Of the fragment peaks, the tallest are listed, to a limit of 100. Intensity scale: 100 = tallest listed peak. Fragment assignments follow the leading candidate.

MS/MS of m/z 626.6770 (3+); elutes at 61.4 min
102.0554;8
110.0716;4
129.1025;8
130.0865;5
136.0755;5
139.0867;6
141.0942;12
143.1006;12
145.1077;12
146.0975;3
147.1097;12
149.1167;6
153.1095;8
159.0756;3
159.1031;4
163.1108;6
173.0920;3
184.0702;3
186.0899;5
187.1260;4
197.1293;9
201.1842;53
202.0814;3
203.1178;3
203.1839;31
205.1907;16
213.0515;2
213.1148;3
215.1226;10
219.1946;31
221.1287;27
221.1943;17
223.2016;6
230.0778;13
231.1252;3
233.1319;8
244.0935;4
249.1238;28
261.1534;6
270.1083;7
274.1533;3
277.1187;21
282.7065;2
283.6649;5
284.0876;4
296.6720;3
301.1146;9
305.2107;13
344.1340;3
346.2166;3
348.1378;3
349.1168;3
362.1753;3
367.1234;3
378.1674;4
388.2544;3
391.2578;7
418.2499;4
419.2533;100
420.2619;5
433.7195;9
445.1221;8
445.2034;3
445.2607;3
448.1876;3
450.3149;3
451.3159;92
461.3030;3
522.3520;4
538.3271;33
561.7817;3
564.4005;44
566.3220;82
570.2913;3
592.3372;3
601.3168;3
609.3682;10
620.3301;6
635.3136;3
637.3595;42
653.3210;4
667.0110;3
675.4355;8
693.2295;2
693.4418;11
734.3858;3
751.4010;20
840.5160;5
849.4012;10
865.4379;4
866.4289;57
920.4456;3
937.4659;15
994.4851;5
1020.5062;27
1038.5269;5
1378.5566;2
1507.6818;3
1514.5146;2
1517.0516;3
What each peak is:
| m/z | ion |
|---|---|
| 451.3159 | y_1 |
| 564.4005 | y_2 |
| 282.7065 | y_2²⁺ |
| 693.4418 | y_3 |
| 840.5160 | y_4 |
| 419.2533 | b_1 |
| 566.3220 | b_2 |
| 637.3595 | b_3 |
| 751.4010 | b_4 |
| 866.4289 | b_5 |
| 937.4659 | b_6 |
| 675.4355 | y_3-H2O |
| 620.3301 | b_3-NH3 |
| 849.4012 | b_5-NH3 |
| 920.4456 | b_6-NH3 |
| 1020.5062 | b_7-H2O |
| 391.2578 | a_1 |
| 538.3271 | a_2 |
| 609.3682 | a_3 |
| 173.0920 | internal AT |
| 186.0899 | internal AN |
| 202.0814 | internal ND-CO |
| 221.1287 | internal TF-CO |
| 230.0778 | internal ND |
| 249.1238 | internal TF |
| 277.1187 | internal FE |
| 301.1146 | internal AND |
| 378.1674 | internal TFE |
| 448.1876 | internal FAND |
| 102.0554 | imm E |
| 305.2107 | cleaved tag |
| 420.2619 | b_1 13C |
Peptide call: [iTRAQ8plex]-NFANDATFEIK[iTRAQ8plex] (confidence 0.99)
Modified residues: an iTRAQ 8-plex tag on the N-terminus and an iTRAQ 8-plex tag on K11
Monoisotopic mass: 1877.0144 Da
Error: -2.8 ppm
Matched intensity: 62%
Bond coverage: 10 of 10
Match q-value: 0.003

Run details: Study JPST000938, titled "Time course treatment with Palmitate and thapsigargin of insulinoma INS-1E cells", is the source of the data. Material from Rattus rattus was analysed. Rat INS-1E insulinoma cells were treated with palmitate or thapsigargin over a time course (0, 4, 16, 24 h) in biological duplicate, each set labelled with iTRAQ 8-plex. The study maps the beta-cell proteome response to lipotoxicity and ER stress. Sample details: material: INS-1E insulinoma cells; strain: INS-1E. Proteolysis was carried out with trypsin. How were the spectra acquired? On LTQ Orbitrap Velos, using HCD.